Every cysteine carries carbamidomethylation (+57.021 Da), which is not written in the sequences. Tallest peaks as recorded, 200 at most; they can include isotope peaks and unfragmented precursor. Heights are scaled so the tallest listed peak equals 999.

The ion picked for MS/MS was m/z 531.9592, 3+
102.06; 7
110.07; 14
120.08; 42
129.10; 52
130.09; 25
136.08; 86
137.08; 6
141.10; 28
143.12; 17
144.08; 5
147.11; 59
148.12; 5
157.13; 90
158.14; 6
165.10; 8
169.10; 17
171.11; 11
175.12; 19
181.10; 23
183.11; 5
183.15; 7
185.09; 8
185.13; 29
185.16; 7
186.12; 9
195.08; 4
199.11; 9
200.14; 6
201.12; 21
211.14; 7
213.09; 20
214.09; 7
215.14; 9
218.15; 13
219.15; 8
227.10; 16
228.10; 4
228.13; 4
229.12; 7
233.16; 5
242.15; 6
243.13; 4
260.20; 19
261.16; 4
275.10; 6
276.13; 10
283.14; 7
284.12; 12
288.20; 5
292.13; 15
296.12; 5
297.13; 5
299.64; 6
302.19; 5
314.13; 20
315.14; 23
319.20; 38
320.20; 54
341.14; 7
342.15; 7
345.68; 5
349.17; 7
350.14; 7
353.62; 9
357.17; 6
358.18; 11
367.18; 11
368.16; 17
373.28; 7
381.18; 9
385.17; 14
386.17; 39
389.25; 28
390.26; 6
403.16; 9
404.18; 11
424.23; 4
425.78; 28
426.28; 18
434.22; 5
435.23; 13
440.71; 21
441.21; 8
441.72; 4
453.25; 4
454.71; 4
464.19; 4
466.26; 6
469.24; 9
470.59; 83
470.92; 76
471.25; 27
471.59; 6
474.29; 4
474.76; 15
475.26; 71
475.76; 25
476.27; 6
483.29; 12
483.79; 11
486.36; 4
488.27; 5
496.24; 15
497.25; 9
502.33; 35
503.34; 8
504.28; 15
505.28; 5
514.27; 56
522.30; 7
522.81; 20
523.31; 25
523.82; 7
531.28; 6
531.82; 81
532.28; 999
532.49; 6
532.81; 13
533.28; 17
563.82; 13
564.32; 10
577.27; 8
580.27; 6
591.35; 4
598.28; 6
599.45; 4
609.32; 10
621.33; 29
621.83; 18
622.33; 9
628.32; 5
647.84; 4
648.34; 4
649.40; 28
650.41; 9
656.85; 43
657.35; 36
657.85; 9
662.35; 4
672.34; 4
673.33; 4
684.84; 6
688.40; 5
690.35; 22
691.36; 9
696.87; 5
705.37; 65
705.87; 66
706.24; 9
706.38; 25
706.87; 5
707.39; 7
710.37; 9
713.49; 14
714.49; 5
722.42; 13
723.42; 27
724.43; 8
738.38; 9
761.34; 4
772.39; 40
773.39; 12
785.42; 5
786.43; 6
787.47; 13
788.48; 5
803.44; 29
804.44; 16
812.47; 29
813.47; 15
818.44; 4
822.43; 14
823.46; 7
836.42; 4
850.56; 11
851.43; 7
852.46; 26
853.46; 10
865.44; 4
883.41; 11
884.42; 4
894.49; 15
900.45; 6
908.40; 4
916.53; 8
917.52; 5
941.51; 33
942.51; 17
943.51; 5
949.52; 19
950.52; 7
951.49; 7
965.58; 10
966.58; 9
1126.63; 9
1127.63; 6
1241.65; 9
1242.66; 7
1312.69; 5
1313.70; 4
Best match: ALPADGKEYFLTLR
Assignment confidence: very strong
Could also be: none close
Modifications: none; Chemical formula: C74H116N18O21; Mass error: -0.3 ppm; Cleavages seen: 11 of 13; Observed mass: 1592.856 Da
Assignments: 102.06 [imm. E], 120.08 [imm. F], 136.08 [imm. Y], 137.08 [imm. Y M+1], 157.13 [a2], 158.14 [a2 M+1], 175.12 [y1], 185.13 [b2], 186.12 [y3-18(2+)], 284.12 [internal PAD], 288.20 [y2], 341.14 [internal PADG], 389.25 [y3], 390.26 [y3 M+1], 469.24 [internal PADGK], 470.59 [y12(3+)], 470.92 [y12(3+) M+1], 471.25 [y12(3+) M+2], 471.59 [y12(3+) M+3], 502.33 [y4], 503.34 [y4 M+1], 563.82 [y9(2+)], 564.32 [y9(2+) M+1], 598.28 [internal PADGKE], 621.33 [y10(2+)], 621.83 [y10(2+) M+1], 622.33 [y10(2+) M+2], 647.84 [y11-18(2+)], 648.34 [y11-18(2+) M+1], 649.40 [y5], 650.41 [y5 M+1], 656.85 [y11(2+)], 657.35 [y11(2+) M+1], 657.85 [y11(2+) M+2], 696.87 [y12-17(2+)], 705.37 [y12(2+)], 705.87 [y12(2+) M+1], 706.38 [y12(2+) M+2], 706.87 [y12(2+) M+3], 812.47 [y6], 813.47 [y6 M+1], 941.51 [y7], 942.51 [y7 M+1], 943.51 [y7 M+2], 1126.63 [y9], 1127.63 [y9 M+1], 1241.65 [y10], 1312.69 [y11], 1313.70 [y11 M+1]

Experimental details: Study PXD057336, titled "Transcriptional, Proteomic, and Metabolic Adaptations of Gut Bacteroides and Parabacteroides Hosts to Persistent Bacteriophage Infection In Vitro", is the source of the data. The proteins had been digested by trypsin. MS2 spectra: HCD, acquired on Orbitrap Exploris 480.